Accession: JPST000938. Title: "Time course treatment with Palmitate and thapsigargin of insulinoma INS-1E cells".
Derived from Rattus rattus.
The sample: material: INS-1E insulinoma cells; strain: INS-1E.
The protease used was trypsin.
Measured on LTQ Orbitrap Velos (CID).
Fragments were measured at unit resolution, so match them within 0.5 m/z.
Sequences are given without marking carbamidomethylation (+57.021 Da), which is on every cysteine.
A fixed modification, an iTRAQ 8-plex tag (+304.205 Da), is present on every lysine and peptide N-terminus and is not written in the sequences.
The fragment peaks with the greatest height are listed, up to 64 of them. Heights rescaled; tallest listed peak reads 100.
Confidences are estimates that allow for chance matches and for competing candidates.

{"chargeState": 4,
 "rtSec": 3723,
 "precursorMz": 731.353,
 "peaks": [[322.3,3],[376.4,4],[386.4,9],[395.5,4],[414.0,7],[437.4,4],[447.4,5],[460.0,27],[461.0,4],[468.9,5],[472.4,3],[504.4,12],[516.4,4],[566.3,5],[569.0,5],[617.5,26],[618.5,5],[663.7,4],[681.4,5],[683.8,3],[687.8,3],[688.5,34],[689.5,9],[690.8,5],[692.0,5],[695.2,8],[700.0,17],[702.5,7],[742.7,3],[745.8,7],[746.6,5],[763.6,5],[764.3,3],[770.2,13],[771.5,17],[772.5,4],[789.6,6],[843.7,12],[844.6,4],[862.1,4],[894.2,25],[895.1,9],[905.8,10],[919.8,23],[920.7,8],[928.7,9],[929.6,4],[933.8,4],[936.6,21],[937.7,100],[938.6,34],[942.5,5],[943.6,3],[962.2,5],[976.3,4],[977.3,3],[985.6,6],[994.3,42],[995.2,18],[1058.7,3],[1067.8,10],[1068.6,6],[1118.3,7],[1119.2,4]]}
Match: AAGLATM(+15.99)ISTMRPDIDNM(+31.99)DEYVR
Confidence: 55%
Runners-up: AAGLATM(+15.99)ISTM(+31.99)RPDIDNMDEYVR 25%
What each peak is, assuming the first:
- y3, 437.4
- y4, 566.3
- y5, 681.4
- y11++, 700.0
- y13++, 843.7
- y14++, 894.2
- y15++, 937.7
- y16++, 994.3
- y17++, 1067.8
- b1, 376.4
- b2, 447.4
- b3, 504.4
- b4, 617.5
- b5, 688.5
- b6, 789.6
- b7, 936.6
- y15-H2O++, 928.7
- b6-H2O, 771.5
- b4 13C, 618.5
- b5 13C, 689.5
- b6-H2O 13C, 772.5